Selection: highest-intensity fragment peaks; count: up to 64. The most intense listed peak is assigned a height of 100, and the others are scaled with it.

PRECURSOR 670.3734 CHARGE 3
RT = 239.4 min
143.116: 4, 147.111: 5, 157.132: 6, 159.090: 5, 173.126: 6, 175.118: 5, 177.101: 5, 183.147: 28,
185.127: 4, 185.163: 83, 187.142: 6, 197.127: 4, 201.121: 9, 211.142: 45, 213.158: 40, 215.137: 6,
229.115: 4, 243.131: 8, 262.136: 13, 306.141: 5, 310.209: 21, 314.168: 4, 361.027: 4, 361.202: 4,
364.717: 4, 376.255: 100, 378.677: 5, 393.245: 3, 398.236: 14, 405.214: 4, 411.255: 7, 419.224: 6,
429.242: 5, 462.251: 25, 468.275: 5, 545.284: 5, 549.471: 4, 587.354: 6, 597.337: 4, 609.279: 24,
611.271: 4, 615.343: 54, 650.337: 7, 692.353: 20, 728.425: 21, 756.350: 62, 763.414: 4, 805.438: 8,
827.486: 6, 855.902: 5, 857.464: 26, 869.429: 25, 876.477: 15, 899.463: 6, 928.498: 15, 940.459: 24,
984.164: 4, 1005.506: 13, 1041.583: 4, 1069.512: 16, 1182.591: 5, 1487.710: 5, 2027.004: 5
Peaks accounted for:
185.163: a2
756.350: y6
615.343: int(PLVTGF)
213.158: b2
869.429: y7
462.251: y4
609.279: y5
940.459: y8
310.209: b3
692.353: y6-CH4SO
1069.512: y9
1005.506: y9-CH4SO
262.136: y2
805.438: y7-CH4SO
411.255: int(PLVT)
827.486: b8
419.224: int(TGFI)
1487.710: y13
468.275: int(PLVTG)
147.111: y1
545.284: y5-CH4SO
306.141: int(TGF)
378.677: y6 2+
1182.591: y10
361.202: y3
314.168: int(IEA)
Possible identities: {"VIPLVTGFIEALFM[+15.9949]TVDK": 0.99}
Mods: oxidation on M14
Formula: C95H153N19O26S
Theoretical neutral mass: 2008.0955 Da
Bonds covered: 13 of 17

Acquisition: The sample originates from Homo sapiens. Conditions of this sample: material: cultured cells; medium: RPMI 1640 with 10% fetal calf serum. The proteins underwent trypsin digestion. Fragmentation: HCD.